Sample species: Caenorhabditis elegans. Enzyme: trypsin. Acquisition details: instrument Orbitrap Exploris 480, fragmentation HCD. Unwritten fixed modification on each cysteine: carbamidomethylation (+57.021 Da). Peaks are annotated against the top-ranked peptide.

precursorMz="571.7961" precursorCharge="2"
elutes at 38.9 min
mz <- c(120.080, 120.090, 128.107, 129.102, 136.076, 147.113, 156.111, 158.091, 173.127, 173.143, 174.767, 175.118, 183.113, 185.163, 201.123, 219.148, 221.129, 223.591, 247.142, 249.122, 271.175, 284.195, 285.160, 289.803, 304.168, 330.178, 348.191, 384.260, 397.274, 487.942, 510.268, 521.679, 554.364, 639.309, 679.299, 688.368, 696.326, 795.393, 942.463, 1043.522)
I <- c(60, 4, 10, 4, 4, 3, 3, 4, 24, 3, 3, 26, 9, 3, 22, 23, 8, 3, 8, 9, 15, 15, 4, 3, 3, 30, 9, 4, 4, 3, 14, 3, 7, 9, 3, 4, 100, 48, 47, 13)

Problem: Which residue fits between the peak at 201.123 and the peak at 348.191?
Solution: The residue matching the gap of 147.068 is phenylalanine (F), residue mass 147.068.

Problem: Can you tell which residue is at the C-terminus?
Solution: R, arginine.

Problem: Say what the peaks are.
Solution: 175.118 y1 +R | 510.268 y4 +SFT | 639.309 y5 +E | 696.326 y6 +G | 795.393 y7 +V | 942.463 y8 +F | 1043.522 y9 +T | 201.123 b2 +VT | 348.191 b3 +F | 158.091 y1-NH3 | 679.299 y6-NH3 | 183.113 b2-H2O | 330.178 b3-H2O | 173.127 a2 | 219.148 internal FV-CO | 221.129 internal TF-CO | 247.142 internal FV | 249.122 internal TF | 120.080 immonium F

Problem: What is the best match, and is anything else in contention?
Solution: VTFVGESFTR
Reliability: 99%

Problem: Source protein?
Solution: Ribosome biogenesis protein NSA2 homolog (CELE_W09C5.1, G5EFH0), residues 152 to 161.

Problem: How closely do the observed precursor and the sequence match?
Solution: Referenced to the computed m/z of 571.7957, the error is +0.8 ppm.

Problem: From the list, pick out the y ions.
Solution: y1, y4, y5, y6, y7, y8 and y9.